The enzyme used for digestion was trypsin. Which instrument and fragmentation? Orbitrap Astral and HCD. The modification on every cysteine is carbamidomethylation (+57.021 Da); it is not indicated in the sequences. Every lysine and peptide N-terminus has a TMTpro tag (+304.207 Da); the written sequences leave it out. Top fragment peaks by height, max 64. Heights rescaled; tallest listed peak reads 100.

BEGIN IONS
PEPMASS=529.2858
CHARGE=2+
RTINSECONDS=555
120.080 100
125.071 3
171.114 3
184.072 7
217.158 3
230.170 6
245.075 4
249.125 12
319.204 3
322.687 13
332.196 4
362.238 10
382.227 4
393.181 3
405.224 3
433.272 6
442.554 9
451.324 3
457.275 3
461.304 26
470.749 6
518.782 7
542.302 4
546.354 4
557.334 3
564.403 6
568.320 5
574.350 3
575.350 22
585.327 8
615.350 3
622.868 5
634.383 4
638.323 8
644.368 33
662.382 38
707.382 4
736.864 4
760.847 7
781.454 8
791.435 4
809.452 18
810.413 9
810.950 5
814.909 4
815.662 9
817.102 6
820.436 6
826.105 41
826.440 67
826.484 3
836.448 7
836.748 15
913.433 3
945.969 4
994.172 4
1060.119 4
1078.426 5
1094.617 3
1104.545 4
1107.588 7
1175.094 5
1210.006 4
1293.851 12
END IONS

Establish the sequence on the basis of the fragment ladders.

With a charge of 2+, the precursor at m/z 529.2858 amounts to 1056.557 Da as a neutral molecule.

b series, read from the N-terminus, starting from a proton (1.007):
b1 362.238: +361.231 = G with the terminal +304.21
b2 461.304: +99.066 = V
b3 575.350: +114.046 = N
b4 662.382: +87.032 = S
b5 809.452: +147.070 = F
Last b -> MH+ - H2O (whole peptide): 230.10 = a gap that may be E + T, or M + V (this step gives no order)

Combined: GVNSF(230.10 Da). These steps give only the mass of each gap.

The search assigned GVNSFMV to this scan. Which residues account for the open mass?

MV weighs 230.109, for the gap of 230.10.
Whole peptide: calculated 1056.560 Da, measured 1056.557.

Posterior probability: 95%
Marked peaks:
120.08,imm F
249.13,y2
362.24,b1
461.30,b2
557.33,b3-H2O
575.35,b3
634.38,a4
644.37,b4-H2O
662.38,b4
781.45,a5
791.44,b5-H2O
809.45,b5